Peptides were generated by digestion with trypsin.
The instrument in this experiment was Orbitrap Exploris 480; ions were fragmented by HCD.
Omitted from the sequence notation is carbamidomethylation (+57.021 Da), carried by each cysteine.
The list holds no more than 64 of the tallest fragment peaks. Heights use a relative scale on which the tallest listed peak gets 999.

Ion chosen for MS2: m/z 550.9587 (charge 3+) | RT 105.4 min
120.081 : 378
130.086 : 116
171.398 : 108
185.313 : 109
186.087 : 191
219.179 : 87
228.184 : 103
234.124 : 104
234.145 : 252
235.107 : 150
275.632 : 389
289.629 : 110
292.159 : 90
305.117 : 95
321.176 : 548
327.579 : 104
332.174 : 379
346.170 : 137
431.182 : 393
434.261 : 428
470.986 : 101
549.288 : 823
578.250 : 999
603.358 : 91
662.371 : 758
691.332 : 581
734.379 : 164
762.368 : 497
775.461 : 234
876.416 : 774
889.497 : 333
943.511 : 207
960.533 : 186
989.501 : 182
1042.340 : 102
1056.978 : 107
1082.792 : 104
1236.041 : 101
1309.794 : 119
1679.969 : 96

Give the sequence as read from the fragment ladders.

Precursor (3+) at m/z 550.9587: neutral mass 1649.854 Da.

y series, read from the C-terminus, starting from water plus a proton (19.018):
y2 234.145: +215.127 = tentatively K + S, order unknown
y3 321.176: +87.031 = S
y4 434.261: +113.085 = L/I
y5 549.288: +115.027 = D
y6 662.371: +113.083 = L/I
y7 775.461: +113.090 = L/I
y8 889.497: +114.036 = N
y9 960.533: +71.036 = A
Delta mass, final y ion to intact peptide (MH+): 690.33 = unidentified residues

Starting from a proton (1.007), the b series reads from the N-terminus:
b? 431.182: +430.175 = unidentified residues
b? 578.250: +147.068 = F
b? 691.332: +113.082 = L/I
b? 762.368: +71.036 = A
b? 876.416: +114.048 = N
b? 989.501: +113.085 = L/I

Combined: {430.175}FLANLLDLS{215.127}. These steps give only the mass of each gap. Any L could be I.

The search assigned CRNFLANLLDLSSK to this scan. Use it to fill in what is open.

430.175 Da is C[Carbamidomethyl]RN, whose residues add up to 430.175.
215.127 Da is SK, whose residues add up to 215.127.
Calculated mass 1649.856 Da; observed 1649.854 Da.

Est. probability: 99%
Peak assignments:
234.145	y2 +SK
321.176	y3 +S
434.261	y4 +L
549.288	y5 +D
662.371	y6 +L
775.461	y7 +L
889.497	y8 +N
960.533	y9 +A
431.182	b3 +CRN
578.250	b4 +F
289.629	b4++
691.332	b5 +L
346.170	b5++
762.368	b6 +A
876.416	b7 +N
989.501	b8 +L
130.086	y1-NH3
943.511	y9-NH3
734.379	a6
186.087	int. AN
120.081	imm F